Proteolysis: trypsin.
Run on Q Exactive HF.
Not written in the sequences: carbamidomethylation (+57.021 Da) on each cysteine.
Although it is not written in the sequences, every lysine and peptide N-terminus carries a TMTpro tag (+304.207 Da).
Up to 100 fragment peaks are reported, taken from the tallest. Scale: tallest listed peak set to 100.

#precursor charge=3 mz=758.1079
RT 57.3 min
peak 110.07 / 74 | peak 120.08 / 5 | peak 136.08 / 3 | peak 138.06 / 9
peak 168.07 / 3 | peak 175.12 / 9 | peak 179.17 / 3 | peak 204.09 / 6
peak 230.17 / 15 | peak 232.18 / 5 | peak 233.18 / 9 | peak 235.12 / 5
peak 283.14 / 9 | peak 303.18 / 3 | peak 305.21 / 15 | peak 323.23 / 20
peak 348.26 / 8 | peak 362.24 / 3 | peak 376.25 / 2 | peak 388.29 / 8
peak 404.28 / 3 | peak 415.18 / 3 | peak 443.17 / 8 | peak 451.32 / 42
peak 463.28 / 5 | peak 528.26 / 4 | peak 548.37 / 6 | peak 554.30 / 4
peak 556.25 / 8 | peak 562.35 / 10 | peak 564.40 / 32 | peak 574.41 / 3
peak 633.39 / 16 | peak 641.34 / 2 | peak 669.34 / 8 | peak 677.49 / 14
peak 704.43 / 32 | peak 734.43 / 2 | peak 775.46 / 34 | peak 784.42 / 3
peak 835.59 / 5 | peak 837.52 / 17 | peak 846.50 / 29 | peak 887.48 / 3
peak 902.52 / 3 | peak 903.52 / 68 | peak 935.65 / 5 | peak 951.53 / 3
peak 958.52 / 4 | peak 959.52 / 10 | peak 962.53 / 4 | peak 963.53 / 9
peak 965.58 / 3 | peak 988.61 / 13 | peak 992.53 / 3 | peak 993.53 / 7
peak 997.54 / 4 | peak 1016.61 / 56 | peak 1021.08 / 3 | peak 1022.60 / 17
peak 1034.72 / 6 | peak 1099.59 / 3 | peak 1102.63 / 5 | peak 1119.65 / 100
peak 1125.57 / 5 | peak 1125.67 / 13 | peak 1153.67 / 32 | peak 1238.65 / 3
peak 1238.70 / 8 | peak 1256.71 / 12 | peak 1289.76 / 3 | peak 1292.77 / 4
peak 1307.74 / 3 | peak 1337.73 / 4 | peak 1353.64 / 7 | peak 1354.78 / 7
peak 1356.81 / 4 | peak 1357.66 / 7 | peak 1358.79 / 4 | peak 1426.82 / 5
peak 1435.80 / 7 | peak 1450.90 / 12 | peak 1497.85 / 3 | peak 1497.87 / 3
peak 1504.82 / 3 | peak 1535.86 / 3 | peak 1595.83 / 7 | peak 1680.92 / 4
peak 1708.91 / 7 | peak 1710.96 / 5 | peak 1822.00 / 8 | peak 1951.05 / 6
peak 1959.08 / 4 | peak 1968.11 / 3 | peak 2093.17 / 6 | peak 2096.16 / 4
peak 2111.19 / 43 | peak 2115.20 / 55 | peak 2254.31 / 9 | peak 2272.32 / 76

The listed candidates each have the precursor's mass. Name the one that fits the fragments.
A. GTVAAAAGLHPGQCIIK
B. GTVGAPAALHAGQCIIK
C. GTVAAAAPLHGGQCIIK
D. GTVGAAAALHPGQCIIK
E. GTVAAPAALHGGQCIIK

Option: A; peptide: GTVAAAAGLHPGQCIIK. The matched b and y ions number 26 for A, 15 for B, 21 for C, 20 for D and 17 for E.

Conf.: 99%
Peak labels: 451.32 [y1 +K]; 564.40 [y2 +I]; 677.49 [y3 +I]; 837.52 [y4 +C]; 965.58 [y5 +Q]; 1022.60 [y6 +G]; 1119.65 [y7 +P]; 1256.71 [y8 +H]; 1426.82 [y10 +GL]; 1497.85 [y11 +A]; 1710.96 [y14 +AAA]; 362.24 [b1 +G]; 463.28 [b2 +T]; 562.35 [b3 +V]; 633.39 [b4 +A]; 704.43 [b5 +A]; 775.46 [b6 +A]; 846.50 [b7 +A]; 903.52 [b8 +G]; 1016.61 [b9 +L]; 1153.67 [b10 +H]; 1307.74 [b12 +PG]; 1435.80 [b13 +Q]; 1595.83 [b14 +C]; 1708.91 [b15 +I]; 1822.00 [b16 +I]; 1102.63 [y7-NH3]; 988.61 [a9]; 1125.67 [a10]; 1680.92 [a15]; 2272.32 [precursor]; 235.12 [internal HP]; 283.14 [internal PGQ]; 443.17 [internal PGQC]; 556.25 [internal PGQCI]; 669.34 [internal PGQCII]; 110.07 [immonium H]; 305.21 [intact tag]